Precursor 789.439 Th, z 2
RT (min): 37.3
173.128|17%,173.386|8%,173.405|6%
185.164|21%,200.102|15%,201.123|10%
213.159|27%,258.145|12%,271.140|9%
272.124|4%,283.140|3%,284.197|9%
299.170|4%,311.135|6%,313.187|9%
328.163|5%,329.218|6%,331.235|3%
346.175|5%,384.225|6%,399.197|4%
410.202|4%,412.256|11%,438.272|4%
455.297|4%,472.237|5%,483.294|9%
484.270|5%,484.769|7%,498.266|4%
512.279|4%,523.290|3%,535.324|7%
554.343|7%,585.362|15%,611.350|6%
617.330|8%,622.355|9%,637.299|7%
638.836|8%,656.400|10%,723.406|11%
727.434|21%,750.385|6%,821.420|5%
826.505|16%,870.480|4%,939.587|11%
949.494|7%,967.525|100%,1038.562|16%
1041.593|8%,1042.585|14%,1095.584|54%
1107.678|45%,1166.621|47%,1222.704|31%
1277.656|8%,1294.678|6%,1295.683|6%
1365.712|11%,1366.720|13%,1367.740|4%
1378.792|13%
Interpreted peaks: {"185.164": "a2", "200.102": "internal AQ", "201.123": "y2-NH3", "213.159": "b2", "271.140": "internal AQA", "284.197": "b3", "313.187": "internal LAQ", "328.163": "internal AQAG", "331.235": "y3", "346.175": "internal PFT", "384.225": "internal LAQA", "412.256": "b4", "455.297": "a5", "483.294": "b5", "484.270": "y9 2+", "523.290": "b6-NH3", "535.324": "y5", "611.350": "b7", "622.355": "y6", "637.299": "internal PFTSGF", "638.836": "y13-H2O 2+", "723.406": "y7", "870.480": "y8", "967.525": "y9", "1038.562": "y10", "1095.584": "y11", "1166.621": "y12", "1277.656": "y13-NH3", "1294.678": "y13", "1295.683": "y13 isotope", "1365.712": "y14", "1366.720": "y14 isotope"}
Ranked matches:
1. VLAQAGAPFTSGFIAK [confident, 99%]
Modified residues: none | Bonds covered: 11 of 15 | Neutral mass: 1576.863 Da | Residues whose order the peaks leave open: V1-L2, G12-F13, I14-K16

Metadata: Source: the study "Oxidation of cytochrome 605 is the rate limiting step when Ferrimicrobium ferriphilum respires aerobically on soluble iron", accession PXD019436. Species: Ferrimicrobium acidiphilum DSM 19497. Recorded for this sample: run type: fraction series; strain: DSM 19497; material: cells; fraction: basic reverse phase fraction 03. The enzyme used for digestion was trypsin. How were the spectra acquired? On Orbitrap Fusion, using HCD.